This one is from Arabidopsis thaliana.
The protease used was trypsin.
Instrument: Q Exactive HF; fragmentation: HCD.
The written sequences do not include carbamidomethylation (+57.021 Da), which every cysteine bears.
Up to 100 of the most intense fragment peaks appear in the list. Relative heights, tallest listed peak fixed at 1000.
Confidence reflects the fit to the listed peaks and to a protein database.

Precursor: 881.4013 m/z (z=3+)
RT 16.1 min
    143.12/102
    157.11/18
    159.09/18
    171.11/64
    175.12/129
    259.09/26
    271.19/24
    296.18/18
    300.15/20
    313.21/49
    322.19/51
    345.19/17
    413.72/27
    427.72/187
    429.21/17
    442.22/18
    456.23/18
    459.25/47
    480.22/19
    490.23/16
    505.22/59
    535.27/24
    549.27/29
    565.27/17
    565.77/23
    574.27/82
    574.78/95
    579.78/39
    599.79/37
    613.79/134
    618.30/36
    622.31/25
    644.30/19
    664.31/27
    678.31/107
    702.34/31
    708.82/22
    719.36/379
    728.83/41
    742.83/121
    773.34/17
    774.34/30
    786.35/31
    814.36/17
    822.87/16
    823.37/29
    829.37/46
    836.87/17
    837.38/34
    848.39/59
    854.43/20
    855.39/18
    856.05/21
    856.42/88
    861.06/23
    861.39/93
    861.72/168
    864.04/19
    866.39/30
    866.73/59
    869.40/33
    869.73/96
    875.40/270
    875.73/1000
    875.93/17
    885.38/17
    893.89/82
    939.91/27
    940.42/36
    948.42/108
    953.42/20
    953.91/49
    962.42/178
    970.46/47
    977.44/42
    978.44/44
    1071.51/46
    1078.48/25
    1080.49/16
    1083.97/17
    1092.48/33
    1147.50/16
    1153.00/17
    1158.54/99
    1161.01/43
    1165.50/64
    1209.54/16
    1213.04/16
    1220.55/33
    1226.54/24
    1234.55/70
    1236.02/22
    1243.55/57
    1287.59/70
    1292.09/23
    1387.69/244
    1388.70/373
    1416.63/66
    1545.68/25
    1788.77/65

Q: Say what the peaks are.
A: 875.73 is precursor-NH3+++, 719.36 is y_5, 875.40 is precursor-H2O+++, 427.72 is b_9++, 962.42 is b_18++, 613.79 is b_12++, 175.12 is y_1, 742.83 is b_14++, 678.31 is b_13++, 1158.54 is y_9, 856.42 is y_6, 893.89 is b_17++, 1234.55 is b_22++, 1287.59 is y_10, 1416.63 is y_11, 1788.77 is y_14, 1165.50 is y_21++, 1243.55 is y_22++, 322.19 is y_2, 313.21 is b_2, 953.91 is b_18-NH3++, 970.46 is y_7, 459.25 is y_3, 829.37 is y_22+++, 1071.51 is y_8, 1161.01 is b_21++, 579.78 is y_9++, 1092.48 is b_20++, 786.35 is b_15++, 702.34 is y_5-NH3, 549.27 is b_11++, 259.09 is internal EE, 622.31 is y_4, 1545.68 is y_12, 708.82 is y_11++, 854.43 is b_9, 644.30 is y_10++, 159.09 is imm. W, 456.23 is b_10++, 442.22 is y_3-NH3, 157.11 is b_2++, 296.18 is b_2-NH3, 836.87 is b_16++, 1083.97 is b_20-NH3++, 773.34 is y_12++, 885.38 is b_17-NH3++, 1080.49 is b_11-NH3, 1209.54 is b_12-NH3

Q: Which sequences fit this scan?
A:
1. RRPGGGSGEGWEEESTNHPYHFR (very strong)